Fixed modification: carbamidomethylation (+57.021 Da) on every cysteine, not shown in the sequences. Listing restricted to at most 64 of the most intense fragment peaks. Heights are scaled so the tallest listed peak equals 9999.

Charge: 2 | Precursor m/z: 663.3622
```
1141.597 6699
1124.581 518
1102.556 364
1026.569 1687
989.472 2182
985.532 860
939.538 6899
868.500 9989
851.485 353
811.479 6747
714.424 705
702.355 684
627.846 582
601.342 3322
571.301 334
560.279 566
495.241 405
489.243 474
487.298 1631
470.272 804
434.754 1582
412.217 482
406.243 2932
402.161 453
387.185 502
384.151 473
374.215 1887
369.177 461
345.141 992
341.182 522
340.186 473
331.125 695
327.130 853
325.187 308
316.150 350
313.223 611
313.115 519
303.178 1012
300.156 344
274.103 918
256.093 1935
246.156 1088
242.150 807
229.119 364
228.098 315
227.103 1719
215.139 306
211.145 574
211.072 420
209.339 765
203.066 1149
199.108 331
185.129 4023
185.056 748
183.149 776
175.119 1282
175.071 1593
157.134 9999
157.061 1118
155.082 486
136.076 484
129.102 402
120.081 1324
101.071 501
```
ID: ALN[Deamidated]SAGPINIQAR
Assignment confidence: very high
PTMs: deamidation on N3 | Precursor error: -0.0 ppm | Share of listed intensity explained: 79% | From protein: Slr1616 protein (slr1616, P72894) | Taxon: Synechocystis sp.
Fragment annotation:
mz,ion
157.13,a2
868.50,y8
939.54,y9
811.48,y7
1141.60,y11
185.13,b2
601.34,y5
406.24,y7^2
256.09,int N[Deamidated]SA-18
374.22,y3
1026.57,y10
487.30,y4
175.07,int N[Deamidated]S-28
434.75,y8^2
175.12,y1
203.07,int N[Deamidated]S
246.16,y2
274.10,int N[Deamidated]SA
242.15,int IQ
470.27,y9^2
183.15,int PI-28
185.06,int N[Deamidated]S-18
714.42,y6
331.13,int N[Deamidated]SAG
627.85,y12^2
211.15,int PI
387.19,b4
101.07,immonium Q
155.08,int GP
369.18,b4-18
229.12,int LN[Deamidated]
316.15,int LN[Deamidated]S
300.16,b3
571.30,y11^2
325.19,int PIN

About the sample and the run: Sample species: Synechocystis sp. PCC 6803 substr. GT-I. Conditions of this sample: strain: PCC 6803 substrain GT-I; material: cells; medium: BG-11; setting: turbidostat photobioreactor, artificial day-night light regime, 7% CO2. The peptides result from digestion with trypsin. Fragment spectra were generated by HCD and measured on Q Exactive HF.